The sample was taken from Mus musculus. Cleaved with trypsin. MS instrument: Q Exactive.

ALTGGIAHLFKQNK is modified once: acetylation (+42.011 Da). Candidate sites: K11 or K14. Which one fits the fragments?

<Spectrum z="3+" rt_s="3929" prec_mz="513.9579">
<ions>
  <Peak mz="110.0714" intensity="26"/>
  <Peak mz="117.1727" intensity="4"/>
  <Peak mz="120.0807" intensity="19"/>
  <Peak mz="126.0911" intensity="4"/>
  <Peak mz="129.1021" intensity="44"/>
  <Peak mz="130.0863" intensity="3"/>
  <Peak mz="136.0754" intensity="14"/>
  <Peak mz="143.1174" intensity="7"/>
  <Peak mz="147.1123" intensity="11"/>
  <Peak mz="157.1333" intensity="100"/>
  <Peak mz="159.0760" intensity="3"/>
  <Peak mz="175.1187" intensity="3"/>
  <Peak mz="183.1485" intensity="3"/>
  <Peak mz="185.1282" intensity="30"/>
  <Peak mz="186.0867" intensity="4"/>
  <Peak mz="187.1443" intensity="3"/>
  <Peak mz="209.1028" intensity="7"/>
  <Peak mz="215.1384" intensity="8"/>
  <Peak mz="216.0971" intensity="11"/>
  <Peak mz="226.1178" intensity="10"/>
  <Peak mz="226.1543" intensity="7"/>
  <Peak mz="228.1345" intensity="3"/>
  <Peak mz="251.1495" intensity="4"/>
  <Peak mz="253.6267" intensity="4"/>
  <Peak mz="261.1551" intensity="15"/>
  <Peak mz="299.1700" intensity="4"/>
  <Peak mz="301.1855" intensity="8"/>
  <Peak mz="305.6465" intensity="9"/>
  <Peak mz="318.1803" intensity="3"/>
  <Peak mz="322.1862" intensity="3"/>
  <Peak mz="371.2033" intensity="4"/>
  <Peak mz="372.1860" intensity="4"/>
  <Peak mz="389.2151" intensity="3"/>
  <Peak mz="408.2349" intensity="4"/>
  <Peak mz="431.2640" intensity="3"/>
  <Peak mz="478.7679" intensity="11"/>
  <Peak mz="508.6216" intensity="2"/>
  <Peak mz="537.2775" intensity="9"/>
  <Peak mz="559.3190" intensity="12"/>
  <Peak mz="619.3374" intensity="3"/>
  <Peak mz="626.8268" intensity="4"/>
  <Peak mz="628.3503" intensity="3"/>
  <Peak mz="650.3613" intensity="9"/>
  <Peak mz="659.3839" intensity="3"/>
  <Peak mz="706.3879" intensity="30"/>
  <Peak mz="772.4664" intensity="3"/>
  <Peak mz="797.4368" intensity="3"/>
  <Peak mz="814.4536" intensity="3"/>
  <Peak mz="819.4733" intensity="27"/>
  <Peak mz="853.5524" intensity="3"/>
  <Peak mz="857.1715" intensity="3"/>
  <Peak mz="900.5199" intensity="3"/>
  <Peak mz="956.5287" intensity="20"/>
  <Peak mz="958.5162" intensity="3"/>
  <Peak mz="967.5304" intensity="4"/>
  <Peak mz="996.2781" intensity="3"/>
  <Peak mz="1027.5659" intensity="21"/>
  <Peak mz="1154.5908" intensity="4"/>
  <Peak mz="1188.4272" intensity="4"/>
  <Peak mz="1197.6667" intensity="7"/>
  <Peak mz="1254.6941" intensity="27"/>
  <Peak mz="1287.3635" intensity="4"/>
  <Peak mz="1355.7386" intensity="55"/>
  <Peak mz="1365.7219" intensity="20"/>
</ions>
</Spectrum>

K11 is the modified position, so the peptide reads ALTGGIAHLFK(+42.01)QNK. Ion(s) y1 at 147.1123, y2 at 261.1551 and y3 at 389.2151: match for K11, no match for K14.

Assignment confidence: near certain
Annotated peaks: [(110.0714, "imm. H"), (120.0807, "imm. F"), (126.0911, "imm. K(ac)-NH3"), (129.1021, "y1-H2O"), (130.0863, "y1-NH3"), (143.1174, "imm. K(ac)"), (147.1123, "y1"), (157.1333, "a2"), (159.0760, "int TG"), (185.1282, "b2"), (187.1443, "int LT-CO"), (209.1028, "int AH"), (215.1384, "int LT"), (216.0971, "int TGG"), (228.1345, "int GGI"), (251.1495, "int HL"), (261.1551, "y2"), (299.1700, "int K(+42.01)Q"), (318.1803, "int FK(+42.01)"), (322.1862, "int IAH"), (371.2033, "y3-H2O"), (372.1860, "y3-NH3"), (389.2151, "y3"), (431.2640, "int LFK(+42.01)"), (478.7679, "y7^2"), (559.3190, "y4"), (619.3374, "y11-NH3^2"), (706.3879, "y5"), (819.4733, "y6"), (956.5287, "y7"), (1027.5659, "y8"), (1197.6667, "y10"), (1254.6941, "y11"), (1355.7386, "y12")]